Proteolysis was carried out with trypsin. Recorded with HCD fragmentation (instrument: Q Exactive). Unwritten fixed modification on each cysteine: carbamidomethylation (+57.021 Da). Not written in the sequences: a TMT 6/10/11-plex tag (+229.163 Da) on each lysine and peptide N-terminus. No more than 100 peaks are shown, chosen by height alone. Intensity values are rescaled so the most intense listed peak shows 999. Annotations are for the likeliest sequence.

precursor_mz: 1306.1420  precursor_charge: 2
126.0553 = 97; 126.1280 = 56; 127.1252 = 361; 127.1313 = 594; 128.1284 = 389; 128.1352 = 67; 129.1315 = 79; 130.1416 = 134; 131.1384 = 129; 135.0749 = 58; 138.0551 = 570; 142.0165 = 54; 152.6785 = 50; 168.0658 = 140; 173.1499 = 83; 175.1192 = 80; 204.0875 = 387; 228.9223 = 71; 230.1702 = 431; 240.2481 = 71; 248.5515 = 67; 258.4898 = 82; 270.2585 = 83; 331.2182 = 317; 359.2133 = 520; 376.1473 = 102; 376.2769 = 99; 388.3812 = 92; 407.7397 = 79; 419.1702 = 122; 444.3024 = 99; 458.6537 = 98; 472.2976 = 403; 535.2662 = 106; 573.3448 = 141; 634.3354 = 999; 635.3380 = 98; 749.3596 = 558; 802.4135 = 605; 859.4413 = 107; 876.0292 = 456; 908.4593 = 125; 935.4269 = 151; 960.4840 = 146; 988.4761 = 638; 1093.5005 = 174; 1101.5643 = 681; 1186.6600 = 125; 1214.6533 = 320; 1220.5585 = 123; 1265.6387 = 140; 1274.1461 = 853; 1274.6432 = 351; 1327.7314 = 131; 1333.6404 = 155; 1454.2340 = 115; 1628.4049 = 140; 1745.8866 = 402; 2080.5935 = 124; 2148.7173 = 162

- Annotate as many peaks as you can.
  634.3354 y5+, 1274.1461 parent-CH4SO++, 1101.5643 b8+, 988.4761 b7+, 802.4135 b5+, 127.1313 reporter ion, 749.3596 y6+, 359.2133 b1+, 230.1702 intact tag, 472.2976 b2+, 1745.8866 y16-CH4SO+, 128.1284 reporter ion, 127.1252 reporter ion, 1274.6432 parent-CH4SO++ iso1, 1214.6533 b9+, 331.2182 a1+, 1333.6404 y12-CH4SO+, 935.4269 y8+, 960.4840 a7+, 573.3448 b3+, 130.1416 reporter ion, 1327.7314 b10+, 131.1384 reporter ion, 1186.6600 a9+, 1220.5585 y11-CH4SO+, 419.1702 y3-NH3+, 859.4413 b6+, 535.2662 y4+, 444.3024 a2+, 635.3380 y5+ iso1, 175.1192 y1+, 129.1315 reporter ion, 128.1352 reporter ion, 126.1280 reporter ion

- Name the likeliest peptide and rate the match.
  ELTNDGELILTM(+15.99)TADDVVCTR - almost certain, 99%

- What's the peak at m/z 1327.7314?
  Assignment for m/z 1327.7314: b10+, i.e. the first 10 residues (ELTNDGELIL), charge 1+.

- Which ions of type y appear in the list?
  y1, y4, y5, y6 and y8.